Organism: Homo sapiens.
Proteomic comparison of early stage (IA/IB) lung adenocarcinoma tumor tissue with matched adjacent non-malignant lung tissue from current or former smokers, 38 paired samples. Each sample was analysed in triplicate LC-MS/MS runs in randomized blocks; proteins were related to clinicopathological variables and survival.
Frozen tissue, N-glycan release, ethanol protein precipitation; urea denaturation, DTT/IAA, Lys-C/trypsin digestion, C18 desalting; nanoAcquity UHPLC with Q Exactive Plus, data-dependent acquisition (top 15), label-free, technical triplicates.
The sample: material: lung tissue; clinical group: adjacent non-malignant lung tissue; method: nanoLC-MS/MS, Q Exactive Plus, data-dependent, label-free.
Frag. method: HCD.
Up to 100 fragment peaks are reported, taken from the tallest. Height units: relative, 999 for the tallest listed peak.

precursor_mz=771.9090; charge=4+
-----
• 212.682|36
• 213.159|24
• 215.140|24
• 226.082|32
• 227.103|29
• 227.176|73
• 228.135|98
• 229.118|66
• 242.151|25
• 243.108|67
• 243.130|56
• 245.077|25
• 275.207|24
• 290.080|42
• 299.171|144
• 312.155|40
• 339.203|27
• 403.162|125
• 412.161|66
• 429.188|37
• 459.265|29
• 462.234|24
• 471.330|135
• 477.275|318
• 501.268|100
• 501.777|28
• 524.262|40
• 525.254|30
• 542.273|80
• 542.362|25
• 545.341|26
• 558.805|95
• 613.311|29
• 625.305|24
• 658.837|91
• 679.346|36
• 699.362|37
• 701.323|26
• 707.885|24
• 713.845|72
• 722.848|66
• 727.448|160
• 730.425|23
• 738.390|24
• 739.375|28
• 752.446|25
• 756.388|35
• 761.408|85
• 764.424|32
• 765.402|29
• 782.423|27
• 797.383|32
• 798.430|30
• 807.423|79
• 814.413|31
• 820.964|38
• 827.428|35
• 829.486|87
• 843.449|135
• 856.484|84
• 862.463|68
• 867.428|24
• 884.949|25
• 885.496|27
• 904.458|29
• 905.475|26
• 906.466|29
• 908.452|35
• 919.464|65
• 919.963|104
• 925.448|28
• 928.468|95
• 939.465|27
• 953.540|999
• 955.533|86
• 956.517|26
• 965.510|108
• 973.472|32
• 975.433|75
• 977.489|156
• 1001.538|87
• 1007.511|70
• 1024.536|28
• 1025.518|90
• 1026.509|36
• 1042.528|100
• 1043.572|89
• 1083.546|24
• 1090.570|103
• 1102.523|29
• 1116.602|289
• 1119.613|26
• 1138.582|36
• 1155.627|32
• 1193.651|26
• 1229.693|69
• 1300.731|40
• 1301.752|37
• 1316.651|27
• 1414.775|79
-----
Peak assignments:
275.207 → y2
471.330 → y4
542.362 → y5
727.448 → y7
856.484 → y8
953.540 → y9
477.275 → y9 2+
1116.602 → y10
558.805 → y10 2+
1229.693 → y11
1300.731 → y12
1414.775 → y13
707.885 → y13 2+
764.424 → y14 2+
820.964 → y15 2+
885.496 → y16 2+
965.510 → y17 2+
243.108 → b2
429.188 → b3
542.273 → b4
1042.528 → b9
1155.627 → b10
722.848 → b12 2+
928.468 → b16 2+
699.362 → y13-NH3 2+
956.517 → y17-H2O 2+
226.082 → b2-NH3
412.161 → b3-NH3
524.262 → b4-H2O
525.254 → b4-NH3
925.448 → b8-H2O
1024.536 → b9-H2O
1025.518 → b9-NH3
1138.582 → b10-NH3
713.845 → b12-H2O 2+
827.428 → b14-NH3 2+
919.464 → b16-H2O 2+
919.963 → b16-NH3 2+
213.159 → internal-VL
227.103 → internal-PE
227.176 → internal-LI
228.135 → internal-IN
290.080 → internal-C(+57.02)E
299.171 → internal-INA
403.162 → internal-LC(+57.02)E
462.234 → internal-NALY
Matches: {"QNWLKDGTVLC(+57.02)ELINALYPEGQAPVKK": 0.99}
Modifications: carbamidomethylation on C11 | Elemental formula: C139H222N36O41S | Theoretical neutral mass: 3083.6114 Da | Mass error: -1.5 ppm | Explained intensity: 63% | Protein's organism: Homo sapiens | Observed mass: 3083.607 Da | Order not shown by the fragments: Q1-N2, K5-V9, G21-Q22, P24-V25